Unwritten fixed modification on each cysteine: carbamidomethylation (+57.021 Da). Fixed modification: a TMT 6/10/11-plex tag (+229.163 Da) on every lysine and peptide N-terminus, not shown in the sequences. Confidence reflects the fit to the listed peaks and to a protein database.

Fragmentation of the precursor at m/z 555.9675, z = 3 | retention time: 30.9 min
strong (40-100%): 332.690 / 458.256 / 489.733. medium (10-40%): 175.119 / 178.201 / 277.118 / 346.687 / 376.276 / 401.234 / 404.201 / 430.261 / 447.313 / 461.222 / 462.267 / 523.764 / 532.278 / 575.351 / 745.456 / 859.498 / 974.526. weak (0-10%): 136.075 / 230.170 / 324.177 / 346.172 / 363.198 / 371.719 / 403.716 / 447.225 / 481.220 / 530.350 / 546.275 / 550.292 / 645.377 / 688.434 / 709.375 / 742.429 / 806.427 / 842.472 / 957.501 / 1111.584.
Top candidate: GNGPHDNGIIVSTR
How sure: 0.99
Elemental formula: C67[13C]4H117N22[15N]O23
Error: +0.6 ppm
Matched intensity: 69%
Backbone bonds with an ion: 11 of 13
Protein match: Plexin-B2 (Plxnb2, B2RXS4)
Organism: Mus musculus
Measured neutral mass: 1664.881 Da
Stretches of unproven order: G1-N2, S12-T13
Ions assigned:
- 175.119: y1
- 230.170: cleaved tag
- 346.172: y3-NH3
- 346.687: b5++
- 363.198: y3
- 401.234: b2
- 404.201: b6++
- 458.256: b3
- 461.222: b7++
- 462.267: y4
- 481.220: b8-NH3++
- 489.733: b8++
- 546.275: b9++
- 550.292: precursor-NH3+++
- 575.351: y5
- 688.434: y6
- 745.456: y7
- 842.472: y8-NH3
- 859.498: y8
- 957.501: y9-NH3
- 974.526: y9
- 1111.584: y10

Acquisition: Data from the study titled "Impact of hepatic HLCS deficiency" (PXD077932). Species: Mus musculus. Study of how liver-specific loss of the biotin ligase Hlcs, which removes all biotin-dependent carboxylation, changes the liver proteome. Livers of 24 h fasted Hlcs floxed mice injected with eGFP (control) or iCre virus were pooled in one TMT 10-plex set and fractionated into 24 fractions. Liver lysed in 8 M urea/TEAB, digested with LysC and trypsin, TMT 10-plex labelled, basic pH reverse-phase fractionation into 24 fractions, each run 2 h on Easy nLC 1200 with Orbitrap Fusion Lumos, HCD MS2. Experimental condition: run type: fraction series; material: liver; genotype: Hlcs floxed; time: 24 h fasted; tmt mix: eGFP-injected control and iCre-injected Hlcs liver knockout; fraction: 20. The protein sample was treated with trypsin for digestion. MS2 spectra: HCD, acquired on Orbitrap Fusion Lumos.